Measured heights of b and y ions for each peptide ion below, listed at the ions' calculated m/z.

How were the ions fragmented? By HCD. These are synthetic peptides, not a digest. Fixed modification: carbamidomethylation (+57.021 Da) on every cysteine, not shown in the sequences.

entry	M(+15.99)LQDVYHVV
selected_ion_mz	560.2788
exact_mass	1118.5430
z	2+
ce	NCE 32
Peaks
(118.086, 90) y1
(217.155, 340) y2
(261.127, 529) b2
(354.214, 999) y3
(389.185, 420) b3
(452.205, 410) b7²⁺
(501.739, 40) b8²⁺
(504.212, 250) b4
(517.277, 579) y4
(603.281, 270) b5
(616.345, 260) y5
(731.372, 659) y6
(766.344, 380) b6
(859.431, 649) y7
(903.403, 150) b7
(972.515, 240) y8
//

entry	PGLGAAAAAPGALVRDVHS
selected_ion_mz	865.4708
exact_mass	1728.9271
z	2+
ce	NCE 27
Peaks
(155.081, 60) b2
(243.109, 150) y2
(268.166, 80) b3
(325.187, 90) b4
(342.177, 120) y3
(396.224, 220) b5
(457.204, 10) y4
(467.261, 250) b6
(525.788, 10) y10²⁺
(538.298, 260) b7
(609.336, 360) b8
(613.305, 50) y5
(667.862, 20) y14²⁺
(680.373, 500) b9
(694.886, 30) b16²⁺
(703.381, 20) y15²⁺
(712.374, 30) y6
(731.892, 100) y16²⁺
(744.420, 60) b17²⁺
(777.425, 20) b10
(788.434, 50) y17²⁺
(812.950, 440) b18²⁺
(816.944, 50) y18²⁺
(825.458, 30) y7
(834.447, 10) b11
(896.495, 20) y8
(905.484, 20) b12
(953.516, 40) y9
(1050.569, 999) y10
(1117.636, 20) b14
(1121.606, 370) y11
(1192.643, 300) y12
(1263.680, 230) y13
(1334.718, 170) y14
(1388.765, 70) b16
(1405.755, 30) y15
(1462.776, 40) y16
(1487.833, 80) b17
//

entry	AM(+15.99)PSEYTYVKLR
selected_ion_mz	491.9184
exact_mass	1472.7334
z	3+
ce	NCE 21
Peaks
(219.080, 110) b2
(579.811, 20) y9²⁺
(628.338, 999) y10²⁺
//

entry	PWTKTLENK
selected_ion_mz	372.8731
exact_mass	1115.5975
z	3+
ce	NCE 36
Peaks
(147.113, 480) y1
(257.145, 110) b4²⁺
(261.156, 999) y2
(284.139, 649) b2
(307.668, 40) b5²⁺
(364.211, 30) b6²⁺
(366.716, 20) y6²⁺
(385.187, 200) b3
(390.198, 350) y3
(417.240, 30) y7²⁺
(503.282, 350) y4
(513.282, 40) b4
(604.330, 400) y5
(614.330, 50) b5
(732.425, 110) y6
(833.473, 110) y7
//

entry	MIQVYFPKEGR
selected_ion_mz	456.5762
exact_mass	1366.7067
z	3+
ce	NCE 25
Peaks
(232.140, 60) y2
(245.132, 190) b2
(293.669, 90) y5²⁺
(361.183, 30) y3
(367.203, 110) y6²⁺
(373.190, 80) b3
(448.735, 160) y7²⁺
(489.278, 30) y4
(498.269, 350) y8²⁺
(562.298, 999) y9²⁺
(586.331, 380) y5
(618.840, 380) y10²⁺
(635.322, 20) b5
(733.399, 140) y6
(896.462, 290) y7
(995.531, 80) y8
//

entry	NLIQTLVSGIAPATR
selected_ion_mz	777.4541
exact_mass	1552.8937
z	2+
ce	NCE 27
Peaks
(175.119, 20) y1
(228.134, 440) b2
(276.167, 20) y2
(341.218, 470) b3
(343.203, 50) y7²⁺
(347.204, 10) y3
(444.257, 549) y4
(469.277, 80) b4
(515.294, 420) y5
(570.325, 160) b5
(607.349, 40) y12²⁺
(628.378, 120) y6
(663.891, 40) y13²⁺
(683.409, 140) b6
(685.399, 529) y7
(772.431, 999) y8
(782.477, 150) b7
(869.509, 60) b8
(871.500, 879) y9
(926.531, 30) b9
(984.584, 330) y10
(1039.615, 50) b10
(1085.631, 480) y11
(1110.652, 40) b11
(1213.690, 569) y12
(1326.774, 100) y13
//

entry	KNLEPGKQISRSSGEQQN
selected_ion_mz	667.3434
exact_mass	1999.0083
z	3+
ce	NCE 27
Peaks
(133.061, 135) y1
(243.145, 27) b2
(261.119, 189) y2
(356.229, 40) b3
(389.178, 40) y3
(448.253, 67) b8²⁺
(485.272, 203) b4
(504.795, 81) b9²⁺
(626.362, 67) b11²⁺
(639.346, 40) b6
(669.878, 27) b12²⁺
(713.394, 95) b13²⁺
(741.905, 67) b14²⁺
(758.379, 175) y14²⁺
(767.441, 122) b7
(806.426, 513) b15²⁺
(822.900, 27) y15²⁺
(870.455, 999) b16²⁺
(879.442, 81) y16²⁺
(934.485, 243) b17²⁺
(936.464, 243) y17²⁺
(992.439, 40) y9
(1105.523, 27) y10
//

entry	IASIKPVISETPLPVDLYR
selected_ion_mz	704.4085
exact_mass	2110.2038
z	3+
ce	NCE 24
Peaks
(175.119, 10) y1
(185.128, 180) b2
(272.160, 30) b3
(338.182, 10) y2
(381.711, 350) y6²⁺
(385.245, 30) b4
(411.776, 20) b8²⁺
(438.253, 20) y7²⁺
(451.266, 40) y3
(455.292, 20) b9²⁺
(486.779, 420) y8²⁺
(513.340, 20) b5
(519.813, 80) b10²⁺
(537.303, 160) y9²⁺
(566.293, 50) y4
(570.337, 200) b11²⁺
(618.864, 40) b12²⁺
(665.362, 30) y5
(675.406, 20) b13²⁺
(709.461, 60) b7
(762.414, 999) y6
(822.545, 150) b8
(863.991, 10) y15²⁺
(875.499, 90) y7
(909.577, 60) b9
(964.049, 60) y17²⁺
(972.551, 829) y8
(999.567, 20) y18²⁺
(1038.619, 160) b10
(1073.599, 60) y9
(1139.667, 230) b11
(1289.674, 10) y11
(1349.804, 30) b13
//

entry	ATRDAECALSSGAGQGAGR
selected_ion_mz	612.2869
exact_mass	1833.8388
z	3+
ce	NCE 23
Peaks
(232.140, 150) y2
(273.143, 30) y6²⁺
(303.178, 50) y3
(308.662, 40) y7²⁺
(337.172, 70) y8²⁺
(360.199, 290) y4
(380.688, 170) y9²⁺
(402.669, 120) b7²⁺
(424.204, 260) y10²⁺
(438.187, 659) b8²⁺
(444.220, 30) b4
(480.746, 260) y11²⁺
(488.258, 140) y5
(494.729, 500) b9²⁺
(538.245, 440) b10²⁺
(545.279, 929) y6
(581.761, 60) b11²⁺
(596.280, 30) y13²⁺
(610.272, 120) b12²⁺
(616.316, 400) y7
(644.300, 70) b6
(645.791, 230) b13²⁺
(673.338, 809) y8
(738.331, 90) b15²⁺
(760.370, 649) y9
(766.842, 50) b16²⁺
(804.331, 100) b7
(847.402, 999) y10
(875.368, 729) b8
(960.486, 110) y11
(988.452, 380) b9
(1075.484, 110) b10
(1162.516, 50) b11
//

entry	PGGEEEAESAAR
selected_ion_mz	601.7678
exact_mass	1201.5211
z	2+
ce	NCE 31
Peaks
(155.081, 260) b2
(175.119, 100) y1
(212.103, 190) b3
(341.146, 330) b4
(404.225, 240) y4
(470.188, 170) b5
(533.268, 190) y5
(599.231, 80) b6
(604.305, 460) y6
(670.268, 50) b7
(733.348, 380) y7
(799.310, 40) b8
(862.390, 480) y8
(991.433, 150) y9
(1048.454, 410) y10
(1105.476, 999) y11
//

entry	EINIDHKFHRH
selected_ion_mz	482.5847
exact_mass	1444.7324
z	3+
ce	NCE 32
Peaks
(156.077, 500) y1
(225.122, 140) y3²⁺
(243.134, 70) b2
(298.656, 20) y4²⁺
(312.178, 150) y2
(362.704, 190) y5²⁺
(431.233, 659) y6²⁺
(449.237, 240) y3
(488.747, 519) y7²⁺
(545.289, 320) y8²⁺
(585.288, 70) b5
(596.305, 470) y4
(602.310, 999) y9²⁺
(645.839, 130) b10²⁺
(658.852, 80) y10²⁺
(724.400, 300) y5
(861.459, 100) y6
(976.486, 110) y7
//

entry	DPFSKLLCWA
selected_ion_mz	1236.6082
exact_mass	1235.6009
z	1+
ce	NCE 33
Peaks
(213.087, 160) b2
(276.134, 30) y2
(360.155, 460) b3
(436.165, 60) y3
(447.187, 539) b4
(575.282, 470) b5
(662.333, 10) y5
(688.366, 999) b6
(790.428, 130) y6
(801.451, 549) b7
(877.460, 130) y7
(961.481, 210) b8
(1024.528, 20) y8
(1121.581, 220) y9
(1147.560, 110) b9
//